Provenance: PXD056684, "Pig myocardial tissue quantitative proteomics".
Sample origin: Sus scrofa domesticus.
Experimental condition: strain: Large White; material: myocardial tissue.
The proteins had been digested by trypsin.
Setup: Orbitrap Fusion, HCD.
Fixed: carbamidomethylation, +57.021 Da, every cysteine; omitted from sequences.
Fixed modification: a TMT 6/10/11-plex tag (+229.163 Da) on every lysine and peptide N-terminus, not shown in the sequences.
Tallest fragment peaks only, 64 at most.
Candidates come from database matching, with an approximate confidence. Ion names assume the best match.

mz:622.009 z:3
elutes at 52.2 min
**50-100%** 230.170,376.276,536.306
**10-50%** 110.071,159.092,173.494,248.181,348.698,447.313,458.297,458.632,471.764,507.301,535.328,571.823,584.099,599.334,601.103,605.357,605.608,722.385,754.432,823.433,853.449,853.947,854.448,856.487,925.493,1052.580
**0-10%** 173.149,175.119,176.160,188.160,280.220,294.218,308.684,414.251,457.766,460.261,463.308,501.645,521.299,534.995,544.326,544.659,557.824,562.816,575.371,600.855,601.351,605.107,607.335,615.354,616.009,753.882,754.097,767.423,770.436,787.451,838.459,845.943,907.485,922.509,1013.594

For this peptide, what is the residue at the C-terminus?
Lysine [K].

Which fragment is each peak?
Imm-W: 159.092
tag ion: 230.170
b3^2: 308.684
b4-17^2: 348.698
y1: 376.276
b2: 460.261
b7^2: 471.764
b8^2: 521.299
y2: 536.306
b9-18^2: 562.816
b9^2: 571.823
b3-17: 599.334
p-18^3: 616.009
y3: 722.385
b5-17: 767.423
y4: 823.433
b6-17: 838.459
y5: 922.509
b7-17: 925.493

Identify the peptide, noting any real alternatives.
TERPAASVTWCK (99%)

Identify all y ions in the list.
y1, y2, y3, y4 and y5.

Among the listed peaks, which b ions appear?
b2, b3, b7, b8 and b9.

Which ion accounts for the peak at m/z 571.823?
The peak at m/z 571.823 is b9^2: the first 9 residues (TERPAASVT), charge 2+.

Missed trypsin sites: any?
None were missed.